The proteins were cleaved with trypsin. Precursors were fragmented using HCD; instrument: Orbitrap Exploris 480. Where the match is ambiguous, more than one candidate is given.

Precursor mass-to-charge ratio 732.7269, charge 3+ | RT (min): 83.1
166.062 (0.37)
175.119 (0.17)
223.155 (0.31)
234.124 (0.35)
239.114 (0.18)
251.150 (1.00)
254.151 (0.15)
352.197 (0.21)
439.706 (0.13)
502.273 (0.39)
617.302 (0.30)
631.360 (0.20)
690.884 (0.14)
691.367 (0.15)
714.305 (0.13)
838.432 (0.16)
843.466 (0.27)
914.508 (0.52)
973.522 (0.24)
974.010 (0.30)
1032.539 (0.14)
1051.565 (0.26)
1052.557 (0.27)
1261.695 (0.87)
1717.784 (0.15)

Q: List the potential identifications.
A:
  LHTAVFEHPLHAILDAQQR, probability 99%

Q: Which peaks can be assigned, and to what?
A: 251.15: b2; 1261.70: y11; 914.51: y8; 502.27: y4; 223.16: a2; 617.30: y5; 843.47: y7; 1051.57: y9; 973.52: y17^2+; 352.20: b3; 631.36: y11^2+; 239.11: int(HT); 175.12: y1; 691.37: y12-NH3^2+; 1032.54: b9; 690.88: y12-H2O^2+

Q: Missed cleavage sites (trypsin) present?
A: No missed cleavages.

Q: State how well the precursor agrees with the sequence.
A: Compared with the calculated m/z (732.7273), the error amounts to -0.5 ppm.